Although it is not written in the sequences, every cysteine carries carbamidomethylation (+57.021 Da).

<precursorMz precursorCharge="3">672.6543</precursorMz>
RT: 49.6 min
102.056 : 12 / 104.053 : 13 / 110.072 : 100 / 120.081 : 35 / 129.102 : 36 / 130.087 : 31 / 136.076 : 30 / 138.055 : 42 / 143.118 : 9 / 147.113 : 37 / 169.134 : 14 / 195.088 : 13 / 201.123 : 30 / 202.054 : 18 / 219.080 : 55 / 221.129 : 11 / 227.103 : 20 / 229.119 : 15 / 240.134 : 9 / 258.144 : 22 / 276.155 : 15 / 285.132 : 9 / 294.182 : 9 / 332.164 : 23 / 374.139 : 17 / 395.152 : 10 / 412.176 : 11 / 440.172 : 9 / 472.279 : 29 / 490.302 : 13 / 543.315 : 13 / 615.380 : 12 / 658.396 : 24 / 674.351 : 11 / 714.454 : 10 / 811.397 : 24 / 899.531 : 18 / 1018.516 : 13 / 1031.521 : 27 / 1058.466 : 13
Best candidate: MNGHYGLGIDFHMAPVEK, probability 90%
Mods: none
Elemental formula: C90H134N24O25S2
Monoisotopic mass: 2014.9393 Da
Precursor error: +0.9 ppm
Explained intensity: 58%
Backbone bonds with an ion: 8 of 17
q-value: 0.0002
From protein: Major outer sheath protein (TPE_2758, S5ZXI9)
Residues: 241-258
Fragment assignments: Imm-E (102.056), Imm-M (104.053), Imm-H (110.072), Imm-F (120.081), y1-H2O+ (129.102), y1-NH3+ (130.087), Imm-Y (136.076), y1+ (147.113), internal-GH (195.088), internal-ID-CO (201.123), internal-ID (229.119), y2-H2O+ (258.144), y2+ (276.155), a4+ (412.176), b4+ (440.172), y4+ (472.279), y5+ (543.315), y6+ (674.351), y7+ (811.397), b10+ (1058.466)
Likely interfering peptide: AM[+15.9949]LLNAVGGIAVAK (2+, m/z 672.39): b2+ (219.080), b3+ (332.164), y7+ (615.380), y8+ (714.454), y10+ (899.531)

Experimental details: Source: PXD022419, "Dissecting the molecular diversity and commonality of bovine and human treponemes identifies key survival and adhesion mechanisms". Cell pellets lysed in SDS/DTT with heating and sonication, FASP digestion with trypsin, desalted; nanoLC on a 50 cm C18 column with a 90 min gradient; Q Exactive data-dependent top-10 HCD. Experimental condition: organism: Treponema pedis; material: cell pellet. Digestion: trypsin. Recorded on Q Exactive.